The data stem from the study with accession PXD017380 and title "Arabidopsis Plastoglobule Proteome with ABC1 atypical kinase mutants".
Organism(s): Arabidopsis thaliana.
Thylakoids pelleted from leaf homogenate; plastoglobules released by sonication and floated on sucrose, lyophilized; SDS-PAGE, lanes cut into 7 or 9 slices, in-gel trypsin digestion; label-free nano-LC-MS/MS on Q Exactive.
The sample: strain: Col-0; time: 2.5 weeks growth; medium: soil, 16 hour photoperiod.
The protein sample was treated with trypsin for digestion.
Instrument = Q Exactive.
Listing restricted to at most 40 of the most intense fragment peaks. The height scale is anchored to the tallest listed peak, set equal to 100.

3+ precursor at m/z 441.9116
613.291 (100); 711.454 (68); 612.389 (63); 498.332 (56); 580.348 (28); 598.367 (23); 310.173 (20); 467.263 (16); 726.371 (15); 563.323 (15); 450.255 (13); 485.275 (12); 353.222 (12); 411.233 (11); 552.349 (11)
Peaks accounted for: 310.173 -> y2, 353.222 -> b3-H2O, 411.233 -> y3, 467.263 -> b4-H2O, 485.275 -> b4, 580.348 -> b5-H2O, 598.367 -> b5, 613.291 -> y5, 711.454 -> b6, 726.371 -> y6
Hits:
1. EKLNLIDSTYK	0.90
Modifications: none
Formula: C59H98N14O20
Monoisotopic mass: 1322.7082 Da
Error: +3.6 ppm
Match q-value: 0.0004
From protein: ATP synthase subunit b, chloroplastic (atpF, A0A8F5Z9Q2)
Residues: 106-116
Organism: Arabidopsis thaliana
Order not shown by the fragments: E1-N4, D7-S8, Y10-K11